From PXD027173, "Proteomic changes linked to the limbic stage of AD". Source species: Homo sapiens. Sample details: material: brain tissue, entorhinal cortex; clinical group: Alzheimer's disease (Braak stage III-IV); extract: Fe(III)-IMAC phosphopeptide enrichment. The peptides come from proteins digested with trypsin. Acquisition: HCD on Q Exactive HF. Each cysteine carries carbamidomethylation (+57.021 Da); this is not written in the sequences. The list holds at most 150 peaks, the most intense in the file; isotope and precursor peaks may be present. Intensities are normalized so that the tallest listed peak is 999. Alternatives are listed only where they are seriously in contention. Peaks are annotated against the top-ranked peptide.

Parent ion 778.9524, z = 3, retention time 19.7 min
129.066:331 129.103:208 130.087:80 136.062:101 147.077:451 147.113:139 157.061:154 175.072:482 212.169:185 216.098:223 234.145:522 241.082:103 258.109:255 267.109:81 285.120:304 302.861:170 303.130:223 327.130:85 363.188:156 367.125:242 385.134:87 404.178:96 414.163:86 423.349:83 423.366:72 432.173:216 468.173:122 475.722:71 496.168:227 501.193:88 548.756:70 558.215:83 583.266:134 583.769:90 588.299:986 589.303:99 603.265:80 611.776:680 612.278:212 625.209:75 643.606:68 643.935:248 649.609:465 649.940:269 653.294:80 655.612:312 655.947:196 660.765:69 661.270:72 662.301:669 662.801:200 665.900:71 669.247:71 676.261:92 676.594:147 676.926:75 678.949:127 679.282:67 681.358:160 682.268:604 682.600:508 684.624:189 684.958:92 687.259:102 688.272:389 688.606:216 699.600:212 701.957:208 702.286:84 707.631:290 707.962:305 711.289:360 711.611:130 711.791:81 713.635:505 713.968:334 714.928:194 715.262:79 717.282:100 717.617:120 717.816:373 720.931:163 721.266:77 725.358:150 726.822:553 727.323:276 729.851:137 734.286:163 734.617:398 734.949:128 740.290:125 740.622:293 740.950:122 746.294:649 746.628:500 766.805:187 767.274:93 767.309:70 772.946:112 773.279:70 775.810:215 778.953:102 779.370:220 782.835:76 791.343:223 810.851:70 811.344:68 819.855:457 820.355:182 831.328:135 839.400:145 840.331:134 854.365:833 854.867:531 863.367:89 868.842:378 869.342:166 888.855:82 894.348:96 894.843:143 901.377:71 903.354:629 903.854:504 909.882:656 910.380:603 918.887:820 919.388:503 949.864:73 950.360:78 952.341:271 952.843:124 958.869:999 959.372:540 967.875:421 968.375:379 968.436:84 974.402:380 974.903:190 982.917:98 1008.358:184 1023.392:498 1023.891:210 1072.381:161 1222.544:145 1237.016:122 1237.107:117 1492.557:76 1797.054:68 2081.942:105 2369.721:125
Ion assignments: 147.113: y1+ | 234.145: y2+ | 363.188: y3+ | 588.299: y5+ | 725.358: y6+ | 839.400: y7+ | 968.436: y8+ | 548.756: y9++ | 660.765: y11++ | 711.289: y12++ | 775.810: y13++ | 840.331: y14++ | 868.842: y15++ | 952.341: y16++ | 720.931: y18+++ | 175.072: b2+ | 303.130: b3+ | 432.173: b4+ | 129.103: y1-H2O+ | 130.087: y1-NH3+ | 475.722: y8-H2O++ | 583.266: y10-H3PO4++ | 1222.544: y11-H3PO4+ | 611.776: y11-H3PO4++ | 662.301: y12-H3PO4++ | 726.822: y13-H3PO4++ | 766.805: y13-H2O++ | 791.343: y14-H3PO4++ | 831.328: y14-H2O++ | 819.855: y15-H3PO4++ | 903.354: y16-H3PO4++ | 967.875: y17-H3PO4++ | 1008.358: y17-NH3++ | 1072.381: y18-NH3++ | 157.061: b2-H2O+ | 285.120: b3-H2O+ | 414.163: b4-H2O+ | 501.193: b5-H3PO4+ | 558.215: b6-H3PO4+ | 687.259: b7-H3PO4+ | 147.077: a2+ | 404.178: a4+ | 746.294: prec-H3PO4+++ | 772.946: prec-H2O+++ | 778.953: prec+++ | 216.098: internal SQ | 258.109: internal QE | 583.769: y10-H3PO4++ 13C | 589.303: y5+ 13C | 612.278: y11-H3PO4++ 13C | 661.270: y11++ 13C | 662.801: y12-H3PO4++ 13C | 711.791: y12++ 13C | 721.266: y18+++ 13C | 727.323: y13-H3PO4++ 13C | 746.628: prec-H3PO4+++ 13C | 767.309: y13-H2O++ 13C | 773.279: prec-H2O+++ 13C | 820.355: y15-H3PO4++ 13C | 869.342: y15++ 13C | 903.854: y16-H3PO4++ 13C | 952.843: y16++ 13C | 968.375: y17-H3PO4++ 13C
Interpretation: SSQES(+79.97)GEETGS(+79.97)QENHPQESK (secure)
Precursor mass error: +1.3 ppm | Intensity explained: 44%